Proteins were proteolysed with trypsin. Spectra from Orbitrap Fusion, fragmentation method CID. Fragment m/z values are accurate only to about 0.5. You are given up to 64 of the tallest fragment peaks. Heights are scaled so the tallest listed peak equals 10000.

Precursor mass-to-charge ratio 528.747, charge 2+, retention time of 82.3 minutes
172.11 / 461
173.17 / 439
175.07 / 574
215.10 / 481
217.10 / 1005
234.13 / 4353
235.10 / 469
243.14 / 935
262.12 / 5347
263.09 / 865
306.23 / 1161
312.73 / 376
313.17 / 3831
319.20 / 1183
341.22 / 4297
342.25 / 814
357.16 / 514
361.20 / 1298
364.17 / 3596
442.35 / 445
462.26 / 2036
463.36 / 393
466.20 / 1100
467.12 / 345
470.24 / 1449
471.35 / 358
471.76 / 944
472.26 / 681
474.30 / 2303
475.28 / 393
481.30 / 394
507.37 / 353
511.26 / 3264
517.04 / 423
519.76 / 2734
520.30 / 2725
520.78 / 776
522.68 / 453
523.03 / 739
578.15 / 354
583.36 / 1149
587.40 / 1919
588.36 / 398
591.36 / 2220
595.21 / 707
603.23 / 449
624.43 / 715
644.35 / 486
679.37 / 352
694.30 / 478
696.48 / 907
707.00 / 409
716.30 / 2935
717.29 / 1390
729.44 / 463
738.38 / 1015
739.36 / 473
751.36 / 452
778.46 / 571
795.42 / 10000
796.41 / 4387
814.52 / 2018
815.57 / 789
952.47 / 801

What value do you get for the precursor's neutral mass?
1055.479 Da, from (m/z − 1.00728) × 2.

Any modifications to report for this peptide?
No modifications to list.

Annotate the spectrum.
175.07 → y1 +R
306.23 → y2 +M
462.26 → y4 +GV
591.36 → y5 +E
738.38 → y6 +F
795.42 → y7 +G
471.76 → y8 2+ +F
262.12 → b2 +NF
319.20 → b3 +G
466.20 → b4 +F
595.21 → b5 +E
751.36 → b7 +GV
778.46 → y7-NH3
234.13 → a2
519.76 → parent-H2O 2+
463.36 → y4 M+1
467.12 → b4 M+1
739.36 → y6 M+1
796.41 → y7 M+1

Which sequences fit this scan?
NFGFEGVMR
Probability correct: 0.99

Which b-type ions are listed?
b2, b3, b4, b5 and b7.

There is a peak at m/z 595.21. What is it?
m/z: 595.21 | Ion: b5 | Description: the first 5 residues (NFGFE), charge 1+

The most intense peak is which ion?
You are looking at y7 at m/z 795.42, which corresponds to the last 7 residues (GFEGVMR), charge 1+.